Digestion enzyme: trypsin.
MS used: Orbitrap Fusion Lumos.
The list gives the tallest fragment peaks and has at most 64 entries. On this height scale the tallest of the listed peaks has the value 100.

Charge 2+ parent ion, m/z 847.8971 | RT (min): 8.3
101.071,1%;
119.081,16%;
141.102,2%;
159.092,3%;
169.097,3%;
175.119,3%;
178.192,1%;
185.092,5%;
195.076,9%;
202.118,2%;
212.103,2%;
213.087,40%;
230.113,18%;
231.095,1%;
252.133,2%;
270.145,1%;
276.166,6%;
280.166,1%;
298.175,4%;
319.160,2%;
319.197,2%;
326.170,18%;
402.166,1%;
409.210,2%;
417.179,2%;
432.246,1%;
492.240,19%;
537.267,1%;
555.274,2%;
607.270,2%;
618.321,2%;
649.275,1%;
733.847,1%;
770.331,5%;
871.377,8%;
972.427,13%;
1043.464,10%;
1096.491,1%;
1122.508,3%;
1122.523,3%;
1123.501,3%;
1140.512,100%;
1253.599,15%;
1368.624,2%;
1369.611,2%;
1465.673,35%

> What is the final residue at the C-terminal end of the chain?
R, that is, arginine.

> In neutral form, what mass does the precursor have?
It is 1693.780 Da, since (m/z − 1.00728) × 2 gives that value.

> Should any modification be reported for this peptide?
None to report.

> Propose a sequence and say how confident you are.
TQPDLPATTYDSETR (prob. 99%)

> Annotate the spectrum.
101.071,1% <immonium Q>;
119.081,16% <?>;
141.102,2% <internal-PA-CO>;
159.092,3% <?>;
169.097,3% <internal-PA>;
175.119,3% <y1>;
178.192,1% <?>;
185.092,5% <?>;
195.076,9% <?>;
202.118,2% <a2>;
212.103,2% <b2-H2O>;
213.087,40% <b2-NH3>;
230.113,18% <b2>;
231.095,1% <internal-ET>;
252.133,2% <internal-PAT-H2O>;
270.145,1% <internal-PAT>;
276.166,6% <y2>;
280.166,1% <?>;
298.175,4% <?>;
319.160,2% <?>;
319.197,2% <?>;
326.170,18% <internal-PDL>;
402.166,1% <?>;
409.210,2% <?>;
417.179,2% <?>;
432.246,1% <?>;
492.240,19% <y4>;
537.267,1% <b5-H2O>;
555.274,2% <b5>;
607.270,2% <y5>;
618.321,2% <?>;
649.275,1% <?>;
733.847,1% <?>;
770.331,5% <y6>;
871.377,8% <y7>;
972.427,13% <y8>;
1043.464,10% <y9>;
1096.491,1% <?>;
1122.508,3% <y10-H2O>;
1122.523,3% <?>;
1123.501,3% <?>;
1140.512,100% <y10>;
1253.599,15% <y11>;
1368.624,2% <y12>;
1369.611,2% <?>;
1465.673,35% <y13>

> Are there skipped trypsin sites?
No site was missed.

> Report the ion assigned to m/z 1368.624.
That peak, m/z 1368.624, is y12: the last 12 residues (DLPATTYDSETR), charge 1+.

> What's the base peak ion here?
mz=1140.512; ion=y10; description=the last 10 residues (PATTYDSETR), charge 1+

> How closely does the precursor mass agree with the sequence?
The mass error is +0.1 ppm, as the calculated m/z is 847.8970.